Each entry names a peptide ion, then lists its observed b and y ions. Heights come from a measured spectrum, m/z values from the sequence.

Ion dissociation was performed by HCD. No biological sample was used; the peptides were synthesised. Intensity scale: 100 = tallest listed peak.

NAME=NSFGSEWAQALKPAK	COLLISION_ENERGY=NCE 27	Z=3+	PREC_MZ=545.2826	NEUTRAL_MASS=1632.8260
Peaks
147.113 (13) y1 | 202.082 (24) b2 | 218.150 (1) y2 | 314.213 (2) y6^2+ | 315.203 (20) y3 | 349.151 (10) b3 |
378.242 (2) y7^2+ | 406.172 (1) b4 | 413.761 (3) y8^2+ | 443.298 (7) y4 | 506.801 (13) y9^2+ | 556.382 (5) y5 |
571.322 (8) y10^2+ | 614.838 (20) y11^2+ | 627.419 (10) y6 | 643.349 (100) y12^2+ | 716.883 (82) y13^2+ | 755.477 (9) y7 |
760.399 (24) y14^2+ | 826.515 (10) y8 | 1012.594 (3) y9

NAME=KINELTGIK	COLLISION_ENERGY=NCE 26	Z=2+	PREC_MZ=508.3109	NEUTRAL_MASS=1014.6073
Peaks
147.113 (28) y1 | 242.186 (11) b2 | 260.197 (3) y2 | 317.218 (8) y3 | 356.229 (2) b3 | 418.266 (9) y4 |
444.263 (1) y8^2+ | 485.272 (3) b4 | 531.350 (10) y5 | 598.356 (4) b5 | 660.393 (9) y6 | 699.404 (3) b6 |
756.425 (16) b7 | 774.436 (100) y7 | 869.509 (24) b8 | 887.520 (77) y8

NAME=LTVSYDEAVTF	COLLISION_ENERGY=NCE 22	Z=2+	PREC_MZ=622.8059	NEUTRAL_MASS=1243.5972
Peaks
166.086 (23) y1 | 215.139 (100) b2 | 267.134 (59) y2 | 401.239 (13) b4 | 931.404 (39) y8 | 978.478 (49) b9 |
1030.473 (35) y9